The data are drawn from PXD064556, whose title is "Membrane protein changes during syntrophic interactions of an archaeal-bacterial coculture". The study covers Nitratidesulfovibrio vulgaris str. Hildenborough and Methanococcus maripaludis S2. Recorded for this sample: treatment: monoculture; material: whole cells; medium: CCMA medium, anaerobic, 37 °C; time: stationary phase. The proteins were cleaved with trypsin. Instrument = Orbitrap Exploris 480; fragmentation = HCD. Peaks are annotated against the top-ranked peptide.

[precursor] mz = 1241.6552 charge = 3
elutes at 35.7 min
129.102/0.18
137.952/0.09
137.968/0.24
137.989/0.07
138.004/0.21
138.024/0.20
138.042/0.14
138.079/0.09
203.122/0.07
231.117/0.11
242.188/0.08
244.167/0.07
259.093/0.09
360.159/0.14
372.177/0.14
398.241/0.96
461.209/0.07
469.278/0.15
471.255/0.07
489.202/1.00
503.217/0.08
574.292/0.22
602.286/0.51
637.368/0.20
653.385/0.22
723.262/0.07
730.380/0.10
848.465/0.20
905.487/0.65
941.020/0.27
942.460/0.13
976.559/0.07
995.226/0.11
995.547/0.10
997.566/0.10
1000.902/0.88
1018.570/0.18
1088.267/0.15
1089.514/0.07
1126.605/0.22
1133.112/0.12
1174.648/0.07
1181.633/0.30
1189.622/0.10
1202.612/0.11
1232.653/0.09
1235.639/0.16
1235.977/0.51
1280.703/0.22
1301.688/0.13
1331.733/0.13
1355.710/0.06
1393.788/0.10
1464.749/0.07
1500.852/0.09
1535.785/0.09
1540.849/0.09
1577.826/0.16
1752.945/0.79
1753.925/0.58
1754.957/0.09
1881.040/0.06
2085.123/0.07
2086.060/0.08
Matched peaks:
y5 653.385
y19^2 1133.112
y23^2 1331.733
y26^2 1500.852
y29^3 1126.605
b2 231.117
b6 723.262
b27^2 1535.785
a2 203.122
parent-H2O^3 1235.639
parent-NH3^3 1235.977
Best hit: VMDDFDPLKGLNLPSYAKPIVLREENDRPQPR
Confidence: tentative
Neutral mass: 3721.944 Da
Probable second peptide in the scan: MVEEIKPDFIVYIGPNPAAPGPK, charge 2, m/z 1241.66; its peaks: y2 244.167, b3 360.159, y4 398.241, y5 469.278, b4 489.202, b5 602.286, y7 637.368, b6 730.380, y9 848.465, y10 905.487, b8 942.460, y11 1018.570, y12 1181.633, b10 1202.612, y13 1280.703, b11 1301.688, y14 1393.788, b12 1464.749, y15 1540.849, b13 1577.826, y17 1752.945, y18 1881.040